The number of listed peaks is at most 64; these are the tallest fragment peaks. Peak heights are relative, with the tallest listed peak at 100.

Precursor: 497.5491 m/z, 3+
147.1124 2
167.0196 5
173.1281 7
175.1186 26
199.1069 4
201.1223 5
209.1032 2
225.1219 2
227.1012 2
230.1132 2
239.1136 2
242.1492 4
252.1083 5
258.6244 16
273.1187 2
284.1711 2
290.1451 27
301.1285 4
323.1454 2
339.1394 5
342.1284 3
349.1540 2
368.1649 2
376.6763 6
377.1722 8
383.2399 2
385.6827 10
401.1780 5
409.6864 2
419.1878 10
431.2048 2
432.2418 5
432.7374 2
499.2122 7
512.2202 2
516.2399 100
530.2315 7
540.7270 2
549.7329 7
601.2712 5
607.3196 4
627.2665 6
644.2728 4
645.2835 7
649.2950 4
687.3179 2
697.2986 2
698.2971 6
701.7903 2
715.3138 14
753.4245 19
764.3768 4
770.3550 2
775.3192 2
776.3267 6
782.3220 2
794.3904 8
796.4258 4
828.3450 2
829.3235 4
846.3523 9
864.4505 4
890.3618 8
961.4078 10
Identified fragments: y(1) +R at 175.1186, y(2) +D at 290.1451, y(3) +E at 419.1878, y(4) +P at 516.2399, y(4)^2 at 258.6244, y(5) +E at 645.2835, y(5)^2 at 323.1454, y(6) +M at 776.3267, y(7) +N at 890.3618, y(8) +A at 961.4078, y(9)^2 +H at 549.7329, b(3) +AGT at 230.1132, b(5) +YH at 530.2315, b(6) +A at 601.2712, b(7) +N at 715.3138, b(8) +M at 846.3523, y(2)-NH3 at 273.1187, y(3)-H2O at 401.1780, y(4)-NH3 at 499.2122, y(5)-H2O at 627.2665, y(9)-H2O^2 at 540.7270, y(12)-NH3^2 at 701.7903, b(5)-H2O at 512.2202, b(7)-H2O at 697.2986, b(7)-H2O^2 at 349.1540, b(8)-H2O at 828.3450, b(8)-NH3 at 829.3235, a(7) at 687.3179, internal-EP-CO at 199.1069, internal-HA at 209.1032, internal-EP at 227.1012, internal-YH at 301.1285, internal-PED at 342.1284
Proposed peptide: AGTYHANMEPEDR 99%
Calculated monoisotopic mass: 1489.6256 Da | Precursor error: -0.1 ppm | Share of listed intensity explained: 69% | Bond coverage: 10 of 12 | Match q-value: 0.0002 | Stretches of unproven order: A1-T3

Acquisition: Organism(s): Rattus norvegicus. Sample details: material: beta cell line (insulinoma cells); extract: anti-FLAG co-immunoprecipitate, on-bead tryptic digest. Protein cleavage by trypsin. The instrument was Q Exactive, and the fragmentation method was HCD.